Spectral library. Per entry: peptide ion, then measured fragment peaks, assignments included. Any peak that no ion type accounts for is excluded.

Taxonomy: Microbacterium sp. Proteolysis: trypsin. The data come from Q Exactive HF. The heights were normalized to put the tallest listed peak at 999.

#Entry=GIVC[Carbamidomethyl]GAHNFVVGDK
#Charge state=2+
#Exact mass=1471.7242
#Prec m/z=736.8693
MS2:
1) 110.072 (135) = immonium H
2) 129.102 (516) = y_1-H2O
3) 130.086 (228) = y_1-NH3
4) 133.044 (170) = immonium C(cam)
5) 143.118 (999) = a_2
6) 147.113 (463) = y_1
7) 171.113 (903) = b_2
8) 270.182 (206) = b_3
9) 319.162 (834) = y_3
10) 418.228 (247) = y_4
11) 517.300 (143) = y_5
12) 915.467 (432) = y_8
13) 1043.520 (622) = y_10
14) 1055.501 (231) = b_10
15) 1203.565 (681) = y_11
16) 1302.618 (174) = y_12
$$$$
Certainty: firm